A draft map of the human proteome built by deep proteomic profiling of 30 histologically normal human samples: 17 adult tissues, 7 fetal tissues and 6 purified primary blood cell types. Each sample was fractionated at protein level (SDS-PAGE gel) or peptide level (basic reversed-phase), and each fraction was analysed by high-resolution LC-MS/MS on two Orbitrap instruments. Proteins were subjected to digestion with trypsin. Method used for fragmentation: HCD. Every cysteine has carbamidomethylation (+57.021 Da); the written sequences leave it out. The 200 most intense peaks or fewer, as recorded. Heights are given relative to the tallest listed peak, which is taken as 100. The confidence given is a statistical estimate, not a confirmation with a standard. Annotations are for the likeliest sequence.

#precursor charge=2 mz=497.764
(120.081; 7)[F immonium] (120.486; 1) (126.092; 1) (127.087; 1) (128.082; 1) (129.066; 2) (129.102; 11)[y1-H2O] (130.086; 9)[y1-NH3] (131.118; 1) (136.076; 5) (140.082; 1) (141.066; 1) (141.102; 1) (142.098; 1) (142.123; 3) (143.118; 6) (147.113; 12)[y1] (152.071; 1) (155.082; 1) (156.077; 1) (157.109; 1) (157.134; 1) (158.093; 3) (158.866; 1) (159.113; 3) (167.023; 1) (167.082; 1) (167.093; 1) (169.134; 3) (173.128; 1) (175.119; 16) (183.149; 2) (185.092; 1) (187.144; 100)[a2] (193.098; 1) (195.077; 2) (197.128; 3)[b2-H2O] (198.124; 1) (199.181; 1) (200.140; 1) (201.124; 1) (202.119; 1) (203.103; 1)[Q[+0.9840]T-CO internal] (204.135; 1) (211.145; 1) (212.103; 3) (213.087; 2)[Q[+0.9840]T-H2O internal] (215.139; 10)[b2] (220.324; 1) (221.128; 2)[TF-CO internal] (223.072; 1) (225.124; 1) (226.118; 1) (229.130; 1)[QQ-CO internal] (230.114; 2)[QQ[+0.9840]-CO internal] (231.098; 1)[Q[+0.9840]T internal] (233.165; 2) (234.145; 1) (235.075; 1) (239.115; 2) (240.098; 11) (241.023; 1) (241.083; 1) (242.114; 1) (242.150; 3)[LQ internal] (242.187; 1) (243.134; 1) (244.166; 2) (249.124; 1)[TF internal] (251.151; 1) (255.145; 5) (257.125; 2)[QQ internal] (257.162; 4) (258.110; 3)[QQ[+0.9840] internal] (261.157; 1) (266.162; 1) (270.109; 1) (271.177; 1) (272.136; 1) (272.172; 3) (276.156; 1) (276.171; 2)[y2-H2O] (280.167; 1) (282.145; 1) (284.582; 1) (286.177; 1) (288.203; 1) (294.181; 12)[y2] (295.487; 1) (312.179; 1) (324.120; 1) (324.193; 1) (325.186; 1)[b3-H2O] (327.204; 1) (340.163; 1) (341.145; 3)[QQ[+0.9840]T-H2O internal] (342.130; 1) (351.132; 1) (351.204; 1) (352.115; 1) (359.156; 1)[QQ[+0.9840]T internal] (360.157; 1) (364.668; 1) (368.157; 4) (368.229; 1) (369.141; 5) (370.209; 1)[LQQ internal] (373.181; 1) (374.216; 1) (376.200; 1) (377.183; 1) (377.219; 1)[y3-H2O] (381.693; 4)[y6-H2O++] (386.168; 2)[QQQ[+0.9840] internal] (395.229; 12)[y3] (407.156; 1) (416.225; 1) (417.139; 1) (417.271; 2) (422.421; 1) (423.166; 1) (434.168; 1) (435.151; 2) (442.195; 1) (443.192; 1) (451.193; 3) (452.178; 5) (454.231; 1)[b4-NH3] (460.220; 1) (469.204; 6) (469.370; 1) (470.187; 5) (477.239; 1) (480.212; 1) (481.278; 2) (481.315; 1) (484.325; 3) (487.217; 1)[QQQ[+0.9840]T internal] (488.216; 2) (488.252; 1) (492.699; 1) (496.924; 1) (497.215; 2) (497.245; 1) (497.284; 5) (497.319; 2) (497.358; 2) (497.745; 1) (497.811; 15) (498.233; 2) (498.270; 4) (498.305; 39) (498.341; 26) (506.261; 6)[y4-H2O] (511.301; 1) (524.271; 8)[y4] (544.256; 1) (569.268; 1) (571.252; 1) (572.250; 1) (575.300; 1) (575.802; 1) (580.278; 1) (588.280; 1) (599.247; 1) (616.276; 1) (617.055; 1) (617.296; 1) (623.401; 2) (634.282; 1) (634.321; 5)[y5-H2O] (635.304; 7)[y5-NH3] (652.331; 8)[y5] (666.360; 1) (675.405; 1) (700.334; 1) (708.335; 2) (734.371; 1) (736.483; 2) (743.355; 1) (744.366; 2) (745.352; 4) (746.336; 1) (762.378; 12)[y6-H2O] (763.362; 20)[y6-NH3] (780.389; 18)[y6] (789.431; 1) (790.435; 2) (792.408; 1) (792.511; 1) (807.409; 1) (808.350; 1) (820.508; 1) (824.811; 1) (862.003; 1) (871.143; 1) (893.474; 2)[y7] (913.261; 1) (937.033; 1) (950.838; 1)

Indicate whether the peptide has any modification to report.
Reportable modification: yes; deamidation on Q5.

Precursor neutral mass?
M = (m/z − 1.00728) × 2 = 993.513 Da.

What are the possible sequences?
{"TLQQQ[+0.9840]TFK": 0.98}